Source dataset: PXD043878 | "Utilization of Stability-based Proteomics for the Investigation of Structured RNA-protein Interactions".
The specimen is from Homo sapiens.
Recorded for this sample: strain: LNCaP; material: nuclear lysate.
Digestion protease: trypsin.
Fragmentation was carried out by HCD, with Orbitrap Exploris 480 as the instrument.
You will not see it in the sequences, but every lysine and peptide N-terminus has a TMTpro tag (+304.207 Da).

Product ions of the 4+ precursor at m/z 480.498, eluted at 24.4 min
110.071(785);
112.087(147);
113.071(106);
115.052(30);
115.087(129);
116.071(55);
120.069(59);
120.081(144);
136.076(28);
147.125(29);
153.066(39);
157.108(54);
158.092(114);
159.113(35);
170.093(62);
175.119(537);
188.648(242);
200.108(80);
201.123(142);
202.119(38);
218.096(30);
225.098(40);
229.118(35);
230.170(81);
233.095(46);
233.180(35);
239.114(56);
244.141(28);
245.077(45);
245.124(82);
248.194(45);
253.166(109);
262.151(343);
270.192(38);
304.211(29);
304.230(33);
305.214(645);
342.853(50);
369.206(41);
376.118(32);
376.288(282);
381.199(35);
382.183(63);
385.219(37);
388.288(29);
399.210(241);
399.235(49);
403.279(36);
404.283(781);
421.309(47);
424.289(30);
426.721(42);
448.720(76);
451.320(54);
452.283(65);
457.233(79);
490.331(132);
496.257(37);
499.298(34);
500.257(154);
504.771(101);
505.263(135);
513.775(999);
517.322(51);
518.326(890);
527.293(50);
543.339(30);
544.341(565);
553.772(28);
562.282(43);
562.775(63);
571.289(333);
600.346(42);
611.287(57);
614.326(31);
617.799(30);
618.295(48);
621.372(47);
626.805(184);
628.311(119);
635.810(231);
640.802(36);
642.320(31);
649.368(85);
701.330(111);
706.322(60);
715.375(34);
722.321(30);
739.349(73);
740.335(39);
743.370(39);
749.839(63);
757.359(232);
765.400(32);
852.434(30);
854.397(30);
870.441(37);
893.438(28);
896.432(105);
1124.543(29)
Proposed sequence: VNMEDLREQTHSR 99%
Molecular formula: C72[13C]7H132N24[15N]2O27S; Monoisotopic mass: 1917.9651 Da; Matched intensity: 75%; Backbone bonds with an ion: 12 of 12; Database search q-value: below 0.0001; From protein: Septin-8 (SEPTIN8, Q92599); Species: Homo sapiens; Residues the ladder does not order: none
Peak identities:
immonium H: 110.071
immonium R-NH3: 112.087
y(1)-H2O: 157.108
y(1)-NH3: 158.092
y(1): 175.119
y(3)^2: 200.108
internal DL-CO: 201.123
internal HS: 225.098
internal DL: 229.118
internal TH: 239.114
y(2)-H2O: 244.141
internal ED: 245.077
y(2)-NH3: 245.124
y(2): 262.151
internal LR: 270.192
intact tag: 305.214
y(8)^3: 342.853
internal MED: 376.118
a(1): 376.288
y(9)^3: 381.199
y(3)-NH3: 382.183
internal DLR: 385.219
y(3): 399.210
internal LRE: 399.235
b(1): 404.283
y(7)-NH3^2: 448.720
y(7)^2: 457.233
a(2): 490.331
y(4): 500.257
y(8)-H2O^2: 504.771
y(8)-NH3^2: 505.263
y(8)^2: 513.775
b(2): 518.326
internal LREQ: 527.293
y(9)-H2O^2: 562.282
y(9)-NH3^2: 562.775
y(9)^2: 571.289
y(5)-NH3: 611.287
a(3): 621.372
y(10)-H2O^2: 626.805
y(5): 628.311
y(10)^2: 635.810
b(3): 649.368
y(11)^2: 701.330
y(6)-H2O: 739.349
y(6)-NH3: 740.335
y(12)-NH3^2: 749.839
y(6): 757.359
b(5): 893.438
y(7)-NH3: 896.432
y(9)-NH3: 1124.543